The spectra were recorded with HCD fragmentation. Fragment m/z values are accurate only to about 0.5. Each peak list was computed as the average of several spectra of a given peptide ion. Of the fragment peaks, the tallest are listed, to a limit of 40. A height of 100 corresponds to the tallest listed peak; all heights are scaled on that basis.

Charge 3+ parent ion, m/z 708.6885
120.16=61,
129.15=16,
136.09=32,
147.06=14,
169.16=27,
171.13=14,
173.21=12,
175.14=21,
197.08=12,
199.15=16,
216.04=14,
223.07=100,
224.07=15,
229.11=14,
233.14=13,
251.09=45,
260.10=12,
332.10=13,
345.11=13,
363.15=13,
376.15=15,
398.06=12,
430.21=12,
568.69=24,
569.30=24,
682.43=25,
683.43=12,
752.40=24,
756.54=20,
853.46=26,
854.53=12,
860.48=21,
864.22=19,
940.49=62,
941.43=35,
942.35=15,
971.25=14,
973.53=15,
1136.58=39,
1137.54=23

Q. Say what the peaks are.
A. [(147.06, "y(1)"), (260.10, "y(2)"), (430.21, "y(4)"), (752.40, "y(8)"), (853.46, "y(9)"), (940.49, "y(10)"), (1136.58, "y(12)"), (568.69, "y(12)++"), (756.54, "y(16)++"), (864.22, "y(18)++"), (251.09, "b(2)"), (398.06, "b(3)"), (129.15, "y(1)-H2O"), (233.14, "b(2)-H2O"), (223.07, "a(2)"), (120.16, "Imm-F"), (136.09, "Imm-Y"), (854.53, "y(9) isotope"), (941.43, "y(10) isotope"), (1137.54, "y(12) isotope")]

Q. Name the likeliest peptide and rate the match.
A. SYFNTFGGNPVSTAGGHAVLK 0.99

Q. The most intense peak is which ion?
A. m/z 223.07 represents a(2), namely the first 2 residues (SY), charge 1+, minus CO.

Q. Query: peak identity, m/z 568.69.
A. m/z 568.69 is y(12)++: the last 12 residues (PVSTAGGHAVLK), charge 2+.

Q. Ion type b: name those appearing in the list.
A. b2 and b3.

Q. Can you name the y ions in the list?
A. y1, y2, y4, y8, y9, y10, y12, y16 and y18.